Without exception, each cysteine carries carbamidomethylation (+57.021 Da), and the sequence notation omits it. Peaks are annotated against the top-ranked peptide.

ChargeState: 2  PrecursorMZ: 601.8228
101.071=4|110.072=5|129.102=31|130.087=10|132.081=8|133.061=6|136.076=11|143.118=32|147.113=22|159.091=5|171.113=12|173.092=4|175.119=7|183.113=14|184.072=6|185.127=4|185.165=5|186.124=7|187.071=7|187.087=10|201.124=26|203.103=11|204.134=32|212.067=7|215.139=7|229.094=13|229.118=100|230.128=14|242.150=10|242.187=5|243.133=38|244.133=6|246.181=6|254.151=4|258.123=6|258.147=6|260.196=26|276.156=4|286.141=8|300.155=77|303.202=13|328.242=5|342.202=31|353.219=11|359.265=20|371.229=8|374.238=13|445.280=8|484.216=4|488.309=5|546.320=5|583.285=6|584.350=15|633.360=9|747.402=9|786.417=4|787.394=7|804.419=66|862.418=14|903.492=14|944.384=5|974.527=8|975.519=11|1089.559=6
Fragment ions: 147.113 is y1 +K | 204.134 is y2 +G | 303.202 is y3 +V | 374.238 is y4 +A | 445.280 is y5 +A | 546.320 is y6 +T | 633.360 is y7 +S | 747.402 is y8 +N | 804.419 is y9 +G | 903.492 is y10 +V | 974.527 is y11 +A | 1089.559 is y12 +D | 229.118 is b2 +LD | 300.155 is b3 +A | 129.102 is y1-18 | 130.087 is y1-17 | 186.124 is y2-18 | 786.417 is y9-18 | 787.394 is y9-17 | 201.124 is a2 | 143.118 is internal AV-28 | 171.113 is internal AV | 173.092 is internal TA | 187.071 is internal DA | 242.150 is internal AAV | 286.141 is internal DAV
Potential peptides:
1. LDAVGNSTAAVGK (confidence 99%)
PTMs: none; Formula: C50H87N15O19; Matched intensity: 59%; Backbone bonds with an ion: 12 of 12; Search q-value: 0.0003

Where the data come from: The digesting enzyme was trypsin. Acquired on Q Exactive HF with HCD.